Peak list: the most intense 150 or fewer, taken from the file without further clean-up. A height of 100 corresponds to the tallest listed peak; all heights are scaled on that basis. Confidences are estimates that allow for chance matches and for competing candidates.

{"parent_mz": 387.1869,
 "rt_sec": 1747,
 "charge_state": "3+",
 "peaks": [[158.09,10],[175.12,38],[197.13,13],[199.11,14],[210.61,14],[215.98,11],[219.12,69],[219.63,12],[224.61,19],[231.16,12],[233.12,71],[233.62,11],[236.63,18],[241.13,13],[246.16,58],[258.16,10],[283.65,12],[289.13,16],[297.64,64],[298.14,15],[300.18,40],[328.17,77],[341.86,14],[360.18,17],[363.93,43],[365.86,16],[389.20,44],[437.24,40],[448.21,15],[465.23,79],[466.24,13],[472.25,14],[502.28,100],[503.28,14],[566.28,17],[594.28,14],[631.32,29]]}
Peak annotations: 175.12: y1, 566.28: y4, 283.65: y4++, 328.17: b3, 465.23: b4, 233.12: b4++, 594.28: b5, 297.64: b5++, 158.09: y1-NH3, 389.20: y3-CH4SO, 502.28: y4-CH4SO, 631.32: y5-CH4SO, 448.21: b4-NH3, 224.61: b4-NH3++, 300.18: a3, 437.24: a4, 365.86: precursor-CH4SO+++, 233.62: b4++ isotope, 298.14: b5++ isotope, 466.24: b4 isotope, 503.28: y4-CH4SO isotope
Candidates, best first:
* RGNHEIM(+15.99)MR	75%
* RGNHEIMM(+15.99)R	25%
Protein: Aconitate hydratase (acnA, Q5LR20)

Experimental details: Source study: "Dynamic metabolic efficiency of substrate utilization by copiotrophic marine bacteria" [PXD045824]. Species in the dataset: Alteromonas macleodii and Ruegeria pomeroyi DSS-3. Conditions of this sample: strain: DSS-3; material: cells; medium: acetate. Peptides were generated by digestion with trypsin. These spectra were measured on Orbitrap Fusion.